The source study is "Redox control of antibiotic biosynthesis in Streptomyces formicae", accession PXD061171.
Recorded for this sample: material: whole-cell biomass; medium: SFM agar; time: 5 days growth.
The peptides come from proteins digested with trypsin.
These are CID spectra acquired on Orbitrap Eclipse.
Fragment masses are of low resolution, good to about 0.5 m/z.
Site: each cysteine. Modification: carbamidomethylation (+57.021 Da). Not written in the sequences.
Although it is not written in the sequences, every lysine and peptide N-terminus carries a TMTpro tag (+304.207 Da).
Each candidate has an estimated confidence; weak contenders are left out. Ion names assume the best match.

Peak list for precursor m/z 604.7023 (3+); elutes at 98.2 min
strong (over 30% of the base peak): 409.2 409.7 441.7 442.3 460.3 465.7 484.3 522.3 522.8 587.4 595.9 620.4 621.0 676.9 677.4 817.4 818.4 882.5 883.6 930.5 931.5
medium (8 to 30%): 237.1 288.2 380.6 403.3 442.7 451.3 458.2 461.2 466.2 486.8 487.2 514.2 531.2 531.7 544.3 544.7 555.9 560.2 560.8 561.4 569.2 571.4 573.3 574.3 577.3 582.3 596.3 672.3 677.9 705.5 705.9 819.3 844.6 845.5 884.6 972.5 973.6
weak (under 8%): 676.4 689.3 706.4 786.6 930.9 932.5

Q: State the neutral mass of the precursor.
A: Taking the proton mass 1.00728 off the m/z and then multiplying by 3 gives 1811.085 Da.

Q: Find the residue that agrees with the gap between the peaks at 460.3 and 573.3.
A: That is a gap of 113.0, so it matches leucine or isoleucine (L/I) (residue mass 113.1).

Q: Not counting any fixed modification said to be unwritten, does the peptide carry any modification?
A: No, there is none to report.

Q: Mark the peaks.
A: y2 (288.2); y3 (403.3); y8²⁺ (441.7); y4 (460.3); y4+i (461.2); b7²⁺ (465.7); b8²⁺ (514.2); y5 (573.3); b10²⁺ (620.4); y6 (672.3); b11²⁺ (676.9); b4 (689.3); b12²⁺ (705.5); b6 (817.4); b6+i (818.4); y8 (882.5); b7 (930.5)

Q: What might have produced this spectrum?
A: {"IAAEAGLPLVIGDLR": "99%"}

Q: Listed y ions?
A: y2, y3, y4, y5, y6 and y8.

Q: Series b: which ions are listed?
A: b4, b6, b7, b8, b10, b11 and b12.

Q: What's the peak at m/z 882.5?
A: mz=882.5; ion=y8; description=the last 8 residues (PLVIGDLR), charge 1+